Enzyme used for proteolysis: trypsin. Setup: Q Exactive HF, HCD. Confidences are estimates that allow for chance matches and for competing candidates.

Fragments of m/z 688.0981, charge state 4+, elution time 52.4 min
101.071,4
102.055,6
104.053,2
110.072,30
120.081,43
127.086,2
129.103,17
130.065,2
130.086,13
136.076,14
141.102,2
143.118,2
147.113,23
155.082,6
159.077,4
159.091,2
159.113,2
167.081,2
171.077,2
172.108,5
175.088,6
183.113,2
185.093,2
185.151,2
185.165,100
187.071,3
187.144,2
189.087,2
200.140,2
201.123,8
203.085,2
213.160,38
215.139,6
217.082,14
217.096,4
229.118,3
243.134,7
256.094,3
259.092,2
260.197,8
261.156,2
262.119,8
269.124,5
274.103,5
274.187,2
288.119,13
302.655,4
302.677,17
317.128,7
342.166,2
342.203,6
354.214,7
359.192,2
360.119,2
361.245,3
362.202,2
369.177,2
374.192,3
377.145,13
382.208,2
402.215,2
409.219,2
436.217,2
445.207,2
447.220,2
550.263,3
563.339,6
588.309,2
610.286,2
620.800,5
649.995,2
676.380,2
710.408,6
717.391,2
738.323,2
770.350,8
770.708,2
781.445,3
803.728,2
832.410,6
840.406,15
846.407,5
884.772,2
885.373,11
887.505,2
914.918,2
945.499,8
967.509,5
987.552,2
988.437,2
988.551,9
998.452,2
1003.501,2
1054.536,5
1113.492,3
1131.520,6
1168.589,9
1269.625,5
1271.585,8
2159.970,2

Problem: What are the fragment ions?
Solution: 147.113 [y1 +K], 260.197 [y2 +I], 361.245 [y3 +T], 563.339 [y5 +TT], 710.408 [y6 +F], 781.445 [y7 +A], 967.509 [y9 +GE], 1054.536 [y10 +S], 1168.589 [y11 +N], 1269.625 [y12 +T], 1003.501 [y18²⁺], 846.407 [y23³⁺], 213.160 [b2 +VL], 342.203 [b3 +E], 129.103 [y1-H2O], 130.086 [y1-NH3], 185.165 [a2], 159.077 [GE-CO internal], 171.077 [ST-H2O internal], 183.113 [LS-H2O internal], 187.071 [GE internal], 187.144 [TI-CO internal], 189.087 [ST internal], 201.123 [LS internal], 215.139 [TI internal], 217.082 [TD internal], 229.118 [EV internal], 243.134 [LE internal], 256.094 [SGE-H2O internal], 274.103 [SGE internal], 101.071 [immonium Q], 102.055 [immonium E], 110.072 [immonium H], 120.081 [immonium F]

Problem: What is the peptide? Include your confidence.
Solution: VLEVSTDRDLSQHTNSGEAFTTTIK (secure)